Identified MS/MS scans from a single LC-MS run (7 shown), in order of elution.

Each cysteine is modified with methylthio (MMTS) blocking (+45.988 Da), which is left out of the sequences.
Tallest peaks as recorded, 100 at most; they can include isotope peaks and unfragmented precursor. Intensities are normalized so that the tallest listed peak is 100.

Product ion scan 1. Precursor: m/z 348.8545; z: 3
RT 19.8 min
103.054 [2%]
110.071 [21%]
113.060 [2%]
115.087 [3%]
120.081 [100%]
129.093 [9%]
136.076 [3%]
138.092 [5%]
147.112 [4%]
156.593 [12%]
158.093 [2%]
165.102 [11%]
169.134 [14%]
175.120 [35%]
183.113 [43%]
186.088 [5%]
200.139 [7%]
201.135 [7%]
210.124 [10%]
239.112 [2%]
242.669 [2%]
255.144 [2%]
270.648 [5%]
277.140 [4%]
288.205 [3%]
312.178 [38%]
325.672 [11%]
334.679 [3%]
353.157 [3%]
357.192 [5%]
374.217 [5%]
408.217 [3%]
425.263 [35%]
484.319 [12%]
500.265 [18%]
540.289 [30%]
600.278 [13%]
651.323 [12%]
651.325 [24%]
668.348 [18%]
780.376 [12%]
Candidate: QVFQDLHR selected as M+2
Conf.: secure
Next best: nothing close
Elemental formula: C46H71N15O13
Intensity explained: 65%
Measured neutral mass: 1043.542 Da (M+2 peak)
Stretches of unproven order: Q1-V2
Identified fragments:
175.120  y1+
312.178  y2+
156.593  y2++
425.263  y3+
540.289  y4+
270.648  y4++
668.348  y5+
334.679  y5++
408.217  y6++
158.093  y1-NH3+
651.323  y5-NH3+
325.672  y5-H2O++
210.124  b2-H2O+
357.192  b3-H2O+
600.278  b5-H2O+
200.139  a2+
110.071  immonium H
120.081  immonium F

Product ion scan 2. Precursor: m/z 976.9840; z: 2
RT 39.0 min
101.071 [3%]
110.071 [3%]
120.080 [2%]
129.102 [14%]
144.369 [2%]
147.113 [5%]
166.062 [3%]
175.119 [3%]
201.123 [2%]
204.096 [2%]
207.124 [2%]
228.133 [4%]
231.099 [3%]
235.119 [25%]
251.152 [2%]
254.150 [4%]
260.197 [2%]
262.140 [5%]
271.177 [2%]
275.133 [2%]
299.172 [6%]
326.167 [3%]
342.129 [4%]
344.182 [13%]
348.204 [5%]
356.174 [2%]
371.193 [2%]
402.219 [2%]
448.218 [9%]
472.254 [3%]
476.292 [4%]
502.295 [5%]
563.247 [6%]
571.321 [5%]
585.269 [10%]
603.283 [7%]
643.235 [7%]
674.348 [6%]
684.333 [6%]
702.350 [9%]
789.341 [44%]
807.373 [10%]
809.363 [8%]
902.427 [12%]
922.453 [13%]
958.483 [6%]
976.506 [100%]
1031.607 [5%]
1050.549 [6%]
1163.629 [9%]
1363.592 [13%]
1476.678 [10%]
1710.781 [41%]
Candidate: LKPHLMSQDIPEDWDK selected as M+1
Conf.: secure
Next best: nothing close
Elemental formula: C87H134N22O27S
Intensity explained: 50%
Measured neutral mass: 1951.953 Da (M+1 peak)
Stretches of unproven order: L1-K2, M6-D9, P11-E12
Identified fragments:
147.113  y1+
262.140  y2+
448.218  y3+
563.247  y4+
789.341  y6+
902.427  y7+
1363.592  y11+
1476.678  y12+
807.373  y13++
1710.781  y14+
476.292  b4+
1050.549  b9+
1163.629  b10+
129.102  y1-H2O+
207.124  int PH-CO
235.119  int PH
251.152  int HL
342.129  int PED
348.204  int PHL
643.235  int PEDWD
101.071  immonium Q
110.071  immonium H

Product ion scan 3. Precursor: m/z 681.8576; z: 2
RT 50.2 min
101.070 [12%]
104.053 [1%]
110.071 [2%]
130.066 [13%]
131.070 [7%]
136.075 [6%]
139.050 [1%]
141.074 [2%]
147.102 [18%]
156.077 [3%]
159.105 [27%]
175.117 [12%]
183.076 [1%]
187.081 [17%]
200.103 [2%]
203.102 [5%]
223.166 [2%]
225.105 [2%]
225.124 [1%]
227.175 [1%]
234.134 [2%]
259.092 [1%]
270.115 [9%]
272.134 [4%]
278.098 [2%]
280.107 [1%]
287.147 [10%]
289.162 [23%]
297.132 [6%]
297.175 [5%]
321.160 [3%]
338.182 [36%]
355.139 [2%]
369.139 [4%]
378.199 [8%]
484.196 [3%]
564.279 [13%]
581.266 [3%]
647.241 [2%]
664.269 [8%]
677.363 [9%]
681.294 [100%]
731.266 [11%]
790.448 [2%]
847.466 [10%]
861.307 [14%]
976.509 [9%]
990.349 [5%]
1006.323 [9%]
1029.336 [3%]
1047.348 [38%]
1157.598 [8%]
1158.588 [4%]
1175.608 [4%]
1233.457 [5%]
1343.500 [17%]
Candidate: SVQAEGLLWGSSK selected as M+1
Conf.: secure
Next best: nothing close
Elemental formula: C60H96N16O20
Intensity explained: 14%
Measured neutral mass: 1361.701 Da (M+1 peak)
Stretches of unproven order: S1-V2, Q3-A4, G10-K13
Identified fragments:
378.199  y4+
564.279  y5+
677.363  y6+
790.448  y7+
847.466  y8+
976.509  y9+
1175.608  y11+
1157.598  y11-H2O+
101.070  immonium Q

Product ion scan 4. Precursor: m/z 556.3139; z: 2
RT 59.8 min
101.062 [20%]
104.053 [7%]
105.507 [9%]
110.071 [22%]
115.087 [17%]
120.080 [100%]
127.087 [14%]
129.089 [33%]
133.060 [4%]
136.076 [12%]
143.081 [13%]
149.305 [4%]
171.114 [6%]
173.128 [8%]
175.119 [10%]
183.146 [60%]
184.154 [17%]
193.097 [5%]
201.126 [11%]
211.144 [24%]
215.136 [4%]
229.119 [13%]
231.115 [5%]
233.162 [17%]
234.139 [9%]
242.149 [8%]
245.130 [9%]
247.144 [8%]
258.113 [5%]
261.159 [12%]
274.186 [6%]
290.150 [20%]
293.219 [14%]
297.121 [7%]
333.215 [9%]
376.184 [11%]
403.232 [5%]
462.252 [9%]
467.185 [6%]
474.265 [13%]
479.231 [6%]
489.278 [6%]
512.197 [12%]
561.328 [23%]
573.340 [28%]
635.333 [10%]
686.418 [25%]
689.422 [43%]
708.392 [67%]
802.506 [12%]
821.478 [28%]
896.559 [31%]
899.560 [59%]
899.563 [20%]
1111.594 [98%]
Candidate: AAFIFVEVSK selected as M+1
Conf.: secure
Next best: nothing close
Elemental formula: C54H83N11O14
Intensity explained: 29%
Measured neutral mass: 1110.613 Da (M+1 peak)
Stretches of unproven order: V8-K10
Identified fragments:
333.215  y3+
462.252  y4+
561.328  y5+
708.392  y6+
821.478  y7+
143.081  b2+
290.150  b3+
403.232  b4+
115.087  a2+
376.184  int FVE
120.080  immonium F

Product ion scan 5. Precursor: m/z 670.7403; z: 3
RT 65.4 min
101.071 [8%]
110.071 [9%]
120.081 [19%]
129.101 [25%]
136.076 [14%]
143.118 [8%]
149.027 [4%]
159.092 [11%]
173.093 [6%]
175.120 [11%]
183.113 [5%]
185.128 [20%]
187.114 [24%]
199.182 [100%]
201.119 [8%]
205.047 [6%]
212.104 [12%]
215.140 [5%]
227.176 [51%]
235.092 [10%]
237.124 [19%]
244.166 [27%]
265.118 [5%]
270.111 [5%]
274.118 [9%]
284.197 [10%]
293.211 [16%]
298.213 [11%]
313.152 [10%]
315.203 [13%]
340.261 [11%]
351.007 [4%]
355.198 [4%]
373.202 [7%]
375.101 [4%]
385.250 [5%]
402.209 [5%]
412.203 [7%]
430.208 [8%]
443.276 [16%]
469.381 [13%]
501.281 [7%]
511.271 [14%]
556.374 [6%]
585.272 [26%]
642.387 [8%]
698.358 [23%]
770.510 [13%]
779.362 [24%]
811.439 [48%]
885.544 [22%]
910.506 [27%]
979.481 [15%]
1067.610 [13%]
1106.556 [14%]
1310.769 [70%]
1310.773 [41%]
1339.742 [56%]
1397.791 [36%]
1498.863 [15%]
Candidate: IILAVTSPNTIDTLIKAPK selected as M+2
Conf.: secure
Next best: nothing close
Elemental formula: C92H162N22O27
Intensity explained: 51%
Measured neutral mass: 2009.199 Da (M+2 peak)
Stretches of unproven order: A4-V5, P8-I11, I15-K16, P18-K19
Identified fragments:
244.166  y2+
315.203  y3+
556.374  y5+
770.510  y7+
885.544  y8+
443.276  y8++
1310.769  y12+
1397.791  y13+
1498.863  y14+
227.176  b2+
340.261  b3+
1339.742  b13+
129.101  y1-H2O+
199.182  a2+
185.128  int LA
212.104  int PN
215.140  int TI
284.197  int LAV
298.213  int ILA
313.152  int PNT

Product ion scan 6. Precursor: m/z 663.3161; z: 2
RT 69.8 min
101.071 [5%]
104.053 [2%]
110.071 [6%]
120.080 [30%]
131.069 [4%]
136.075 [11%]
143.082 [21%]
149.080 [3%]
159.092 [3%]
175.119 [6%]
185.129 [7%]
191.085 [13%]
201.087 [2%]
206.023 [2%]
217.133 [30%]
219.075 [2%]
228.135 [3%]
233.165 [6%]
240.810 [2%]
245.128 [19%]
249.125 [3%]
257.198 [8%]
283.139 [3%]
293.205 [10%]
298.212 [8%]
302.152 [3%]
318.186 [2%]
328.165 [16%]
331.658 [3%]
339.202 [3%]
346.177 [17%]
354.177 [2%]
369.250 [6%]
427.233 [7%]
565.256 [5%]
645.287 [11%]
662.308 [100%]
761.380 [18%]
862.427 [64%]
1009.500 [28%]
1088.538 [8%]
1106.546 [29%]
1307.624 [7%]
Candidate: SMPFTVPLQCR selected as M+1
Conf.: secure
Next best: nothing close
Elemental formula: C57H93N15O15S3
Intensity explained: 58%
Measured neutral mass: 1324.618 Da (M+1 peak)
Stretches of unproven order: S1-M2, L8-C10
Identified fragments:
175.119  y1+
565.256  y4+
331.658  y5++
761.380  y6+
862.427  y7+
1009.500  y8+
1106.546  y9+
645.287  y5-NH3+
1088.538  y9-H2O+
191.085  a2+
217.133  int PF-CO
245.128  int PF
249.125  int FT
328.165  int PFT-H2O
339.202  int PLQ
346.177  int PFT
101.071  immonium Q
104.053  immonium M
120.080  immonium F

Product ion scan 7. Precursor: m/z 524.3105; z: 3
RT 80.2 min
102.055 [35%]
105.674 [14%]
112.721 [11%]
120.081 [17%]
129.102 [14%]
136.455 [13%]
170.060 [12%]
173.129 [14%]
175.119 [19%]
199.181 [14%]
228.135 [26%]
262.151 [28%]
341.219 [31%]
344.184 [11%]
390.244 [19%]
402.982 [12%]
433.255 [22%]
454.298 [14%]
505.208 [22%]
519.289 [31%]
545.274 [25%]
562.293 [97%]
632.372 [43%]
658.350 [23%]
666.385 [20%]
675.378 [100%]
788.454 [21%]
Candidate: VQLLVTEIIEK[Carbamyl]SR
Conf.: probable
Next best: nothing close
Elemental formula: C69H123N19O22
Intensity explained: 62%
Measured neutral mass: 1569.910 Da
Stretches of unproven order: V1-Q2, V5-E7
Identified fragments:
175.119  y1+
262.151  y2+
433.255  y3+
562.293  y4+
675.378  y5+
788.454  y6+
228.135  b2+
341.219  b3+
454.298  b4+
545.274  y4-NH3+
658.350  y5-NH3+
102.055  immonium E

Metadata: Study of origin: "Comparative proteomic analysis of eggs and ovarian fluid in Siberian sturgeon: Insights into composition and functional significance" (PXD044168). The sample was taken from Acipenser baerii. Egg proteins extracted in urea/CHAPS lysis buffer; FASP digestion with TCEP/MMTS and trypsin; Evosep One 88 min gradient on C18 AQ column; Orbitrap Exploris 480 data-dependent acquisition, top 40, HCD NCE 30%. The digest was prepared with trypsin. The experiment used Orbitrap Exploris 480 as its mass spectrometer.